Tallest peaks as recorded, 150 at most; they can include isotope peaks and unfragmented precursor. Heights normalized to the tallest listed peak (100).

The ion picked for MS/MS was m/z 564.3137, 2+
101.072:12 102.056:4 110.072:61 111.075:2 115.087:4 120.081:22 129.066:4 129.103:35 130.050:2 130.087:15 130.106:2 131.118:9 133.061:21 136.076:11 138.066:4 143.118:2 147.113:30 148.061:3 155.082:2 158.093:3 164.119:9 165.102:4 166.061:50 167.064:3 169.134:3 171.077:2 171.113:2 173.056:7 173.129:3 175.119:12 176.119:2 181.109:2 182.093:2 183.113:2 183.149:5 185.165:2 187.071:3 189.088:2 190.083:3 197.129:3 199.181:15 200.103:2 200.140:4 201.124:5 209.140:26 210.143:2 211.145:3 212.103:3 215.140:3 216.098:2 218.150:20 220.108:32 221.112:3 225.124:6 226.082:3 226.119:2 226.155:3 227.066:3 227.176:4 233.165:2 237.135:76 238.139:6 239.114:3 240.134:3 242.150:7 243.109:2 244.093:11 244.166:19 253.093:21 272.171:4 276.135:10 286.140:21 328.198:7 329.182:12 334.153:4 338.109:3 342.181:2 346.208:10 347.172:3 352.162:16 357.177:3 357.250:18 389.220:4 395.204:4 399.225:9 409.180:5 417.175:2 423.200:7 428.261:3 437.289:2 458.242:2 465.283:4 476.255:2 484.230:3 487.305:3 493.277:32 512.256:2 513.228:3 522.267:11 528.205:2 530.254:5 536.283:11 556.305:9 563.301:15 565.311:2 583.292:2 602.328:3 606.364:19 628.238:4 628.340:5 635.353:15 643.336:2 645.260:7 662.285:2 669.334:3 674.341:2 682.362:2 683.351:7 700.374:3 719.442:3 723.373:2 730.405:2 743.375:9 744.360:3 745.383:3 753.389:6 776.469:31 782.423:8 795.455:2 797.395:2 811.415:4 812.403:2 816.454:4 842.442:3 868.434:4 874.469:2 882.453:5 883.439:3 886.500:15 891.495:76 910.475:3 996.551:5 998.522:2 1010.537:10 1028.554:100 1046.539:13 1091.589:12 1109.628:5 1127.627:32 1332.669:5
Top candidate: VHDGIIFQAK
P(correct): 99%
Molecular formula: C52H82N14O14
Calculated monoisotopic mass: 1126.6135 Da
Error: -0.6 ppm
Explained intensity: 60%
Cleavages seen: 9 of 9
From protein: Large ribosomal subunit protein uL5 (Tb09.160.5580, Q38EI9)
Taxon: Trypanosoma brucei
Observed mass: 1126.613 Da
Assignments: 101.072 is Imm-Q, 110.072 is Imm-H, 111.075 is Imm-H 13C, 120.081 is Imm-F, 129.103 is y_1-H2O, 130.087 is y_1-NH3, 130.106 is y_1-H2O 13C, 143.118 is int. GI-CO, 147.113 is y_1, 171.113 is int. GI, 173.056 is int. DG, 199.181 is int. II-CO, 200.103 is int. QA, 200.140 is y_2-H2O, 201.124 is y_2-NH3, 209.140 is a_2, 210.143 is a_2 13C, 218.150 is y_2, 227.176 is int. II, 237.135 is b_2, 238.139 is b_2 13C, 253.093 is int. HD, 276.135 is int. FQ, 286.140 is int. DGI, 328.198 is y_3-H2O, 329.182 is y_3-NH3, 334.153 is b_3-H2O, 346.208 is y_3, 347.172 is int. FQA, 352.162 is b_3, 389.220 is int. IFQ, 399.225 is int. DGII, 409.180 is b_4, 423.200 is int. HDGI, 476.255 is y_4-NH3, 493.277 is y_4, 522.267 is b_5, 606.364 is y_5, 635.353 is b_6, 719.442 is y_6, 776.469 is y_7, 782.423 is b_7, 874.469 is y_8-NH3, 891.495 is y_8, 910.475 is b_8, 1010.537 is y_9-H2O, 1028.554 is y_9, 1127.627 is prec

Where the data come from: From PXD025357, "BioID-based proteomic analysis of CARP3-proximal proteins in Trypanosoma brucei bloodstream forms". Sample from Trypanosoma brucei. Conditions of this sample: material: cells; time: bloodstream form. The digesting enzyme was trypsin. The mass spectrometer used for acquisition was Q Exactive. Where isotope peaks gave a fragment's charge, it was converted to its singly charged m/z.